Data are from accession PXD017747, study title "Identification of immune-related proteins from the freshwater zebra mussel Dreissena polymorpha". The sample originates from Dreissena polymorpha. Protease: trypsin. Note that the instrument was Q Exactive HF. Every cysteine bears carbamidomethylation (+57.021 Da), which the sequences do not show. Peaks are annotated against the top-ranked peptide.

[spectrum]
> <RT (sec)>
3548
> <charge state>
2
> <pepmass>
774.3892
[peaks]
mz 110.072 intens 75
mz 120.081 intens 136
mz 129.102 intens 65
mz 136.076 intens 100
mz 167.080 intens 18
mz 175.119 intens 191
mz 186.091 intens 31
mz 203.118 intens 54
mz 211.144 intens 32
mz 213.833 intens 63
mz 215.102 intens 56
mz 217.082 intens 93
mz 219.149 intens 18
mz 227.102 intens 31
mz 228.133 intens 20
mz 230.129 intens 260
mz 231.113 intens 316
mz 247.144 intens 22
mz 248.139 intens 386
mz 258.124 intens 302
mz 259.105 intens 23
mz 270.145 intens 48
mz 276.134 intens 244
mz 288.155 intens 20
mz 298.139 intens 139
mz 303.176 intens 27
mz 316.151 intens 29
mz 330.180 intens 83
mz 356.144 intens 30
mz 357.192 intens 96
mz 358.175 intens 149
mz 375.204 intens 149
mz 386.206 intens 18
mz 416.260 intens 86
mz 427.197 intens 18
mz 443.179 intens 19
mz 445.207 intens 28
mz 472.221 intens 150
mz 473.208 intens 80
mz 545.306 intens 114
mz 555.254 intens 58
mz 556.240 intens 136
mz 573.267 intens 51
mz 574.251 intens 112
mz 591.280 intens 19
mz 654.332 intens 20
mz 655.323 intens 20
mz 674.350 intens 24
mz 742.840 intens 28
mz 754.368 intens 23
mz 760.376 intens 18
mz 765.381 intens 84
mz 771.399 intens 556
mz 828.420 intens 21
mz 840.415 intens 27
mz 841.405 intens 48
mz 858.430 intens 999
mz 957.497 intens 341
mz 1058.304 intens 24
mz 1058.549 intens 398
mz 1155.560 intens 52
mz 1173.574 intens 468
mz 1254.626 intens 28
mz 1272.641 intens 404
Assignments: [(120.081, "imm(F)"), (175.119, "y1"), (215.102, "int. VD"), (217.082, "int. DT"), (219.149, "int. FV-CO"), (227.102, "int. PE"), (247.144, "int. FV"), (248.139, "a2"), (258.124, "b2-H2O"), (259.105, "b2-NH3"), (270.145, "int. TVS-H2O"), (276.134, "b2"), (288.155, "int. TVS"), (298.139, "int. VDT-H2O"), (303.176, "y2"), (316.151, "int. VDT"), (356.144, "int. PEE"), (357.192, "b3-H2O"), (358.175, "b3-NH3"), (375.204, "b3"), (386.206, "y6^2"), (416.260, "y3"), (443.179, "int. SPEE"), (472.221, "b4-H2O"), (473.208, "b4-NH3"), (545.306, "y4"), (573.267, "b5-H2O"), (574.251, "b5-NH3"), (591.280, "b5"), (674.350, "y5"), (754.368, "y6-NH3"), (765.381, "p-H2O^2"), (771.399, "y6"), (840.415, "y7-H2O"), (841.405, "y7-NH3"), (858.430, "y7"), (957.497, "y8"), (1058.549, "y9"), (1155.560, "y10-H2O"), (1173.574, "y10"), (1254.626, "y11-H2O"), (1272.641, "y11")]
Call: QFVDTVSPEELQR 99%
Modifications: none; Chemical formula: C67H106N18O24; Error: +0.7 ppm; Explained intensity: 81%; Protein: Uncharacterized protein (DPMN_186528, A0A9D4DNF8); Taxon: Dreissena polymorpha; Precursor neutral mass: 1546.764 Da